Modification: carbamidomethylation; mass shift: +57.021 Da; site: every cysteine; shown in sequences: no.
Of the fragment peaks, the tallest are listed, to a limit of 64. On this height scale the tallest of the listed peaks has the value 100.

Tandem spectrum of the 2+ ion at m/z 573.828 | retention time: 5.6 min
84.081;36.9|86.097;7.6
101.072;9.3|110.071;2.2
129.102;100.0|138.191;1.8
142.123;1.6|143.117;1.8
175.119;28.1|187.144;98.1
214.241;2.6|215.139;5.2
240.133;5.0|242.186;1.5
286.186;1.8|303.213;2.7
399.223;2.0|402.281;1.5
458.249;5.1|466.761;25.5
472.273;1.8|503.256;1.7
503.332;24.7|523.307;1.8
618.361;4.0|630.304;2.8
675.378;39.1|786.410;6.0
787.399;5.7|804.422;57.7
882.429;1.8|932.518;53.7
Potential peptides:
- TIKEGDTVKR 99%
Modified residues: none; Molecular formula: C48H87N15O17; Monoisotopic mass: 1145.6404 Da; Bonds covered: 9 of 9; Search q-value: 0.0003; Order taken from the database: none
Fragment assignments: {"84.081": "imm. K-NH3", "86.097": "imm. L/I", "175.119": "y1", "187.144": "a2", "215.139": "b2", "242.186": "internal IK", "286.186": "y2-NH3", "303.213": "y2", "402.281": "y3", "458.249": "y8-NH3^2", "466.761": "y8^2", "472.273": "b4", "503.332": "y4", "523.307": "y9^2", "618.361": "y5", "675.378": "y6", "786.410": "y7-H2O", "787.399": "y7-NH3", "804.422": "y7", "932.518": "y8"}

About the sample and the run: Sample origin: Hyphomicrobium sp. MC8b. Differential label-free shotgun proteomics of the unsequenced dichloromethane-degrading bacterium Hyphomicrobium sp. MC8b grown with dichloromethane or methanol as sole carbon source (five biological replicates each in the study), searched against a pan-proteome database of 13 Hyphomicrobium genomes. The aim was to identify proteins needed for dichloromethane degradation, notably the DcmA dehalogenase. Conditions of this sample: strain: MC8b; material: cells; medium: mineral minimal medium; time: exponential phase; genome: PRJEB40967. Protease used: trypsin. Instrument: Q Exactive HF.